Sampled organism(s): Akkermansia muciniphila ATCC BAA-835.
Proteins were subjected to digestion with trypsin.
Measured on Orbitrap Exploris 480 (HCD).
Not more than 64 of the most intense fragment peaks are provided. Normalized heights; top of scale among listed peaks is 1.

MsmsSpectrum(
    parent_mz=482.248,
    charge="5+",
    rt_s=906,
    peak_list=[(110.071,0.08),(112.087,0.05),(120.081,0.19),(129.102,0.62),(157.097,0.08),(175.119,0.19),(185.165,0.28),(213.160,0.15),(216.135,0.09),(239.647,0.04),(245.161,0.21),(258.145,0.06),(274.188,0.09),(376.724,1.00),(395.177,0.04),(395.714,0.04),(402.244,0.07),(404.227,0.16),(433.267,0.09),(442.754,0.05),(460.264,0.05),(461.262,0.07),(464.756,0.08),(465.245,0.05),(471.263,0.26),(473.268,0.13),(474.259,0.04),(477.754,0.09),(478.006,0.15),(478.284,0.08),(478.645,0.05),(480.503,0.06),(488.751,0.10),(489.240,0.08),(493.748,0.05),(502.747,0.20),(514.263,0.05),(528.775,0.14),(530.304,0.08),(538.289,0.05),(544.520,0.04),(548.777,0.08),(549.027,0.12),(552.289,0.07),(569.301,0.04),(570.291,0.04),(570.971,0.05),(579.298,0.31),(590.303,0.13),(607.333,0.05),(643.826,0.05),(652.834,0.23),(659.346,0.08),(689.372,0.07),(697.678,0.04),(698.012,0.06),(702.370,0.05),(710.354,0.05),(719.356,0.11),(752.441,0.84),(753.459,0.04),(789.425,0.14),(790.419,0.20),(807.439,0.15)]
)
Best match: SKTGDAHLGHVFTDGPKEQGGLR
Probability correct: 99%
Theoretical neutral mass: 2406.2040 Da
Explained intensity: 30%
Backbone bonds with an ion: 14 of 22
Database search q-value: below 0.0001
Source protein: Multifunctional fusion protein (msrB, B2UQK3)
Protein positions: 313-335
Protein's organism: Akkermansia muciniphila
Observed mass: 2406.204 Da
Order not shown by the fragments: S1-K2, G4-H7, L8-G9, P16-K17, G20-L22
Peak identities: 579.30 y11 2+, 471.26 y9 2+, 652.83 y12 2+, 502.75 b10 2+, 120.08 imm F, 175.12 y1, 528.78 y10 2+, 216.14 b2, 659.35 y6, 530.30 y5, 110.07 imm H, 402.24 y4, 552.29 b11 2+, 698.01 y20 3+ 13C, 570.97 y16 3+, 702.37 y13 2+, 643.83 y12-H2O 2+, 478.65 parent-H2O 5+, 514.26 y14 3+, 493.75 b10-H2O 2+, 112.09 imm R-NH3, 442.75 y8 2+, 697.68 y20 3+, 570.29 y11-H2O 2+